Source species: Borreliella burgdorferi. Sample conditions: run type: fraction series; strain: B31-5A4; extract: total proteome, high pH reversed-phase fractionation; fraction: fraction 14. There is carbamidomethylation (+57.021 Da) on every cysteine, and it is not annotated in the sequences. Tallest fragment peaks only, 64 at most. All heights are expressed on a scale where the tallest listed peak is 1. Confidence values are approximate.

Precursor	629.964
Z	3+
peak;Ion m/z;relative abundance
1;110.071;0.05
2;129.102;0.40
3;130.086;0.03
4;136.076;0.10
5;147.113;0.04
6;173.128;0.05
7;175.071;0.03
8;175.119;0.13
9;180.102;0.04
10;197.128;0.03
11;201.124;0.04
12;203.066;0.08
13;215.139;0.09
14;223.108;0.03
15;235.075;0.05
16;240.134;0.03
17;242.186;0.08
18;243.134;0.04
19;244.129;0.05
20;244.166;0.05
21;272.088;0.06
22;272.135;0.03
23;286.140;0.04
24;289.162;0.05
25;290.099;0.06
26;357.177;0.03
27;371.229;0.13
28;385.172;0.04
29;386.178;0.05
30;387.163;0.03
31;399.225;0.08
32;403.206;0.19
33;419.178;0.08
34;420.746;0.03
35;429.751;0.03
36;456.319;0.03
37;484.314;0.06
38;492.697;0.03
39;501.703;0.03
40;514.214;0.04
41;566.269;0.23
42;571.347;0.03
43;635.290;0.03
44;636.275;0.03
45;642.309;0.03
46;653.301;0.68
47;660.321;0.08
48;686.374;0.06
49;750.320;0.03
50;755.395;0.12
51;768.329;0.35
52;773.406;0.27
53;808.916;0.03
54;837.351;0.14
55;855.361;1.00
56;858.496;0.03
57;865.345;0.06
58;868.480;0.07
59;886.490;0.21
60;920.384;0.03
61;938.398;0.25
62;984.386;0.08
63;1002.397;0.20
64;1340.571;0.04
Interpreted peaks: 136.076 [Y immonium], 173.128 [IS-28 internal], 175.071 [SD-28 internal], 175.119 [y1], 201.124 [IS internal], 203.066 [SD internal], 215.139 [EI-28 internal], 235.075 [M[Oxidation]S internal], 242.186 [b2], 243.134 [EI internal], 272.088 [SDS-18 internal], 272.135 [y2-17], 289.162 [y2], 290.099 [SDS internal], 371.229 [b3], 386.178 [y3-17], 403.206 [y3], 419.178 [y7-18^2], 456.319 [a4], 484.314 [b4], 492.697 [y8-18^2], 501.703 [y8^2], 566.269 [y4], 571.347 [b5], 635.290 [y5-18], 636.275 [y5-17], 653.301 [y5], 686.374 [b6], 750.320 [y6-18], 755.395 [b7-18], 768.329 [y6], 773.406 [b7], 837.351 [y7-18], 855.361 [y7], 858.496 [a8], 868.480 [b8-18], 886.490 [b8], 938.398 [y8-64], 984.386 [y8-18], 1002.397 [y8], 1340.571 [y12-64]
Ranked matches:
1) IKEISDSLM[Oxidation]SDSYNNR [0.98]
Modifications: oxidation on M9
Bond coverage: 14 of 15
Order taken from the database: I1-K2